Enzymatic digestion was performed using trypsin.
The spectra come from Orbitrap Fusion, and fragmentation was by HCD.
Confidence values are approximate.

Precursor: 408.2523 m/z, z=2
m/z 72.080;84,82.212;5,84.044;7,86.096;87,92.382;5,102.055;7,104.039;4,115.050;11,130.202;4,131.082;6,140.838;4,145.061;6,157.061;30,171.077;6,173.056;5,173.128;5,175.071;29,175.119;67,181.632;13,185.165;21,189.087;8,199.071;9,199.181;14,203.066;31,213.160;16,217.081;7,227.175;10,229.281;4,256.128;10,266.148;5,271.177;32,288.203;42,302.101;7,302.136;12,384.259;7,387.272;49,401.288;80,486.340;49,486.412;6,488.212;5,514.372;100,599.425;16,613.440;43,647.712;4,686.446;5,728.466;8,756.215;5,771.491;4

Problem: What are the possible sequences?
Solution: SDVIILR
Confidence: firm

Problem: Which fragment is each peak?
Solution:
514.372: y4
86.096: L/I immonium
72.080: V immonium
401.288: y3
175.119: y1
613.440: y5
288.203: y2
271.177: y2-NH3
203.066: b2
175.071: a2
185.165: int VI-CO
213.160: int VI
199.181: int II-CO
302.136: b3
227.175: int II
728.466: y6
384.259: y3-NH3